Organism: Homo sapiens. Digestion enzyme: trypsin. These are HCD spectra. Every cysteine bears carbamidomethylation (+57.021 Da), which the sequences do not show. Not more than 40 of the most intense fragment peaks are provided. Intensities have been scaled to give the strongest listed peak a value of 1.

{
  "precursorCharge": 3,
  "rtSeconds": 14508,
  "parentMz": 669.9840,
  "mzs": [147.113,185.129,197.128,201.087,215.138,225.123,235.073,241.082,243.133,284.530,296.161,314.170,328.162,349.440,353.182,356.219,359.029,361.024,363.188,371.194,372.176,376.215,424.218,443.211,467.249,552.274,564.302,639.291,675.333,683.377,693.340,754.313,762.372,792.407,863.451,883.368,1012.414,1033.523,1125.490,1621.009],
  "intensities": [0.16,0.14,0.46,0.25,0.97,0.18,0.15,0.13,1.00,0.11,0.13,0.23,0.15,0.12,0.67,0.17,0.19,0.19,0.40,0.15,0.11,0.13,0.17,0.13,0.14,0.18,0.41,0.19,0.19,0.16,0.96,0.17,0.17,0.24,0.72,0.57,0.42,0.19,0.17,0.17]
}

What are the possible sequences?
ELQAQIAELQ(+0.98)EDFESEK
Est. probability: 99%

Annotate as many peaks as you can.
y1 147.11; y3 363.19; y5 639.29; y6 754.31; y7 883.37; y8 1012.41; y9 1125.49; b2 243.13; b3 371.19; b6 683.38; b2-H2O 225.12; b3-H2O 353.18; b4-H2O 424.22; b5-H2O 552.27; a2 215.14; internal IA 185.13; internal AE 201.09; internal IAE-H2O 296.16; internal IAE 314.17; internal QAQ 328.16; internal ELQ(+0.98) 372.18; internal AELQ(+0.98) 443.21

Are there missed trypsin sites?
Missed sites: 0.

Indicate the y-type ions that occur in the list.
y1, y3, y5, y6, y7, y8 and y9.